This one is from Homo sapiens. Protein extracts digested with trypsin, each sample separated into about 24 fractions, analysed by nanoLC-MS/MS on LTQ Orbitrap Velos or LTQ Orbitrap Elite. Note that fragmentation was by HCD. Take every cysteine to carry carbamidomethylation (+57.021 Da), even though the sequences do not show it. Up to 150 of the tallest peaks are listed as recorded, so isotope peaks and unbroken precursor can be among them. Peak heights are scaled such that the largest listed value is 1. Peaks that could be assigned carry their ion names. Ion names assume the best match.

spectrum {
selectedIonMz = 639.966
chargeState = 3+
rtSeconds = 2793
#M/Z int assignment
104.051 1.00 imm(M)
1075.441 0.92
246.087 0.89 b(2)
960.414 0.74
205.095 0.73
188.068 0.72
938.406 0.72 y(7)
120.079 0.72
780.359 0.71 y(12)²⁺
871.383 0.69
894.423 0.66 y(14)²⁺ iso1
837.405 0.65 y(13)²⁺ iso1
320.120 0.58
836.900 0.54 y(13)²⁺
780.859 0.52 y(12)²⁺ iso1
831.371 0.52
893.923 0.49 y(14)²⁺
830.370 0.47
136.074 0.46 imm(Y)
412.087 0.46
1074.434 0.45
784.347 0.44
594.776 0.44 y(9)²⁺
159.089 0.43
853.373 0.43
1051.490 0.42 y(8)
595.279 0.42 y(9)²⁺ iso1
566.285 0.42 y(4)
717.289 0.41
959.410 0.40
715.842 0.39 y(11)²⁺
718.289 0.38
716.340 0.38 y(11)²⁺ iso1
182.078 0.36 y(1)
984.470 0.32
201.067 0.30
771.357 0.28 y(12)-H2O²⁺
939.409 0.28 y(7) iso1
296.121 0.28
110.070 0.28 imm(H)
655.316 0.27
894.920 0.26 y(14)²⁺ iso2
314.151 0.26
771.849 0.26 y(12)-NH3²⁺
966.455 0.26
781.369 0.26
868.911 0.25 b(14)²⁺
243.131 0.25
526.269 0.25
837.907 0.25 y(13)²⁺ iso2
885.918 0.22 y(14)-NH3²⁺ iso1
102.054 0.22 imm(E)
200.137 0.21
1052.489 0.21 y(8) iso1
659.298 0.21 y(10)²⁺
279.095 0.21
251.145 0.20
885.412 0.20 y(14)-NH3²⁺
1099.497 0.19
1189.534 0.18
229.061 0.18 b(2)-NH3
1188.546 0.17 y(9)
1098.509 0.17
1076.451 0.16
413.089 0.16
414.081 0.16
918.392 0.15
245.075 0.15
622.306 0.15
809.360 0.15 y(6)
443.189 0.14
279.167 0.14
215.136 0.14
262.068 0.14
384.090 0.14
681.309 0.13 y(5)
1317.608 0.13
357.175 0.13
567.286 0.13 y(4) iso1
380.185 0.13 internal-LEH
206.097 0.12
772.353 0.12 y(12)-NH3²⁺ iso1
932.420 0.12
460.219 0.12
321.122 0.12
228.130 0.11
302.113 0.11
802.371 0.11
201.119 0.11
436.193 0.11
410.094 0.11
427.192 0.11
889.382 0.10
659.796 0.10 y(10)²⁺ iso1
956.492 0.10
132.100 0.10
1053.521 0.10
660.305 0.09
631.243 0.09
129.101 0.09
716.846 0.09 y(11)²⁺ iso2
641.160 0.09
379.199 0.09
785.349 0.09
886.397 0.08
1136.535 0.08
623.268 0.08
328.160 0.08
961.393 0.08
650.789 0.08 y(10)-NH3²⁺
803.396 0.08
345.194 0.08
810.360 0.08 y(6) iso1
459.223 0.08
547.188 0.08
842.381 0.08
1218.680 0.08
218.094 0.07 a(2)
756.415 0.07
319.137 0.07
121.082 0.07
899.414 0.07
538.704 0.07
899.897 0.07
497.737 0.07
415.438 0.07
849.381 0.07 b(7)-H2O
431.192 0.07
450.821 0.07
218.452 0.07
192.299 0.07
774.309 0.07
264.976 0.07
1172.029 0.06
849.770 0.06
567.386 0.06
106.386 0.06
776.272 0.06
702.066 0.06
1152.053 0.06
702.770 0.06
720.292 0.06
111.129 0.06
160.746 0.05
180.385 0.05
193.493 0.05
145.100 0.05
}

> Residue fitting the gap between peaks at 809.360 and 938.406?
Gap: 129.046 | Match: glutamate (E) | Residue mass: 129.043

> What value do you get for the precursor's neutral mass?
Using (m/z − 1.00728) × 3, the mass is 1916.876 Da.

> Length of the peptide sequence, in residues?
Number of residues: 15.

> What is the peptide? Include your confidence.
MNIELEHIEQDERVY 90%